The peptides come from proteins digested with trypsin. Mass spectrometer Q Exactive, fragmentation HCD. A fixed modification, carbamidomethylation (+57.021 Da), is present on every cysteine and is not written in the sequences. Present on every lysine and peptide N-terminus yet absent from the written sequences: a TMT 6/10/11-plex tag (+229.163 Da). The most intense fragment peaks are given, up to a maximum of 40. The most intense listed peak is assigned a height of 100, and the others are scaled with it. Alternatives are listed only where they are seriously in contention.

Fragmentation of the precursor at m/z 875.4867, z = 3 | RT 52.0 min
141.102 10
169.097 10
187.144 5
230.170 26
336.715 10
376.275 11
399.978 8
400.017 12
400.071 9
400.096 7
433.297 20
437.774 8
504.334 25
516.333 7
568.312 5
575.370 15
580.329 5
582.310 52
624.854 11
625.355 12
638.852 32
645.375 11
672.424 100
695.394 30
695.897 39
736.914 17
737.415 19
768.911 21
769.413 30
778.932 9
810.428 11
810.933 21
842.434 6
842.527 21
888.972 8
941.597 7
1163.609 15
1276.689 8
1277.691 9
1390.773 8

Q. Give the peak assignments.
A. 141.102 is PA-CO internal; 169.097 is PA internal; 230.170 is tag ion; 336.715 is y5(2+); 376.275 is y1; 433.297 is y2; 437.774 is b4(2+); 504.334 is y3; 575.370 is y4; 582.310 is b6(2+); 638.852 is b7(2+); 672.424 is y5; 695.394 is b8(2+); 695.897 is b8(2+)+i; 768.911 is b9(2+); 769.413 is b9(2+)+i; 842.434 is b10(2+); 842.527 is y7; 941.597 is y8; 1163.609 is b6; 1276.689 is b7; 1277.691 is b7+i

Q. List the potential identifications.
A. SKAECEILM(ox)M(ox)VGLPAAGK
Posterior probability: 99%
Lower-ranked matches: -